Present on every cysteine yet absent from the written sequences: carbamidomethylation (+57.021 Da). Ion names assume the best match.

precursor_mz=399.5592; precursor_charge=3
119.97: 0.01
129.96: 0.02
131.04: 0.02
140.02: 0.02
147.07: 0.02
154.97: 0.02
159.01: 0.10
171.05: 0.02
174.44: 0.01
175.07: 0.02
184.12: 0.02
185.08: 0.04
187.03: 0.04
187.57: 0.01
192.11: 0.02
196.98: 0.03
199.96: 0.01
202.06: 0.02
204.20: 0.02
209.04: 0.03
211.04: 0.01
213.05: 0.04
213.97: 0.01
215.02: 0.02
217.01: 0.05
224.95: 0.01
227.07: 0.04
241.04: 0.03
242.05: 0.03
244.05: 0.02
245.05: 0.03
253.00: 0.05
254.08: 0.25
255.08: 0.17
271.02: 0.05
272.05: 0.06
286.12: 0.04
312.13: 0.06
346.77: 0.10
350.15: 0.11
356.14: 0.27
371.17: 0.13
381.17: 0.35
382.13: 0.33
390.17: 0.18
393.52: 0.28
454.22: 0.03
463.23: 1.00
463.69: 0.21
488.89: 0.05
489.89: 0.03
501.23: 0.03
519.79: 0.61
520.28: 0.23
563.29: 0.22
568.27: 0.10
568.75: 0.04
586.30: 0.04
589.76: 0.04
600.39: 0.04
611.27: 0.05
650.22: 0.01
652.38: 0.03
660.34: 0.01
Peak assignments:
| m/z | ion |
|---|---|
| 463.23 | y8++ |
| 519.79 | y9++ |
| 393.52 | prec-H2O+++ |
| 356.14 | y3-H2O |
| 254.08 | b3-H2O |
| 563.29 | y10++ |
| 350.15 | y6++ |
| 159.01 | b2 |
| 568.27 | y5-H2O |
| 272.05 | b3 |
| 611.27 | b6 |
| 586.30 | y5 |
| 244.05 | a3 |
Putative peptide: ASLPELPDARK 99%
Error: -0.3 ppm
Backbone bonds with an ion: 5 of 10
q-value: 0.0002
Protein: Aspartyl/glutamyl-tRNA(Asn/Gln) amidotransferase subunit B (gatB, A0A1E7YM03)
Location: 292-302
Precursor neutral mass: 1195.656 Da

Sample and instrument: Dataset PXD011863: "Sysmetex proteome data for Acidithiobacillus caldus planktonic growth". The sample was obtained from Acidithiobacillus caldus. Part of a biomining project studying planktonic and mineral-attached (biofilm) cells of acidophilic bacteria during chalcopyrite bioleaching, alone or in combinations and inoculation orders. This dataset holds proteomes of planktonic Acidithiobacillus caldus cells. For digestion, trypsin was used. Data acquired on LTQ Orbitrap Elite. Fragment m/z values are accurate only to about 0.5.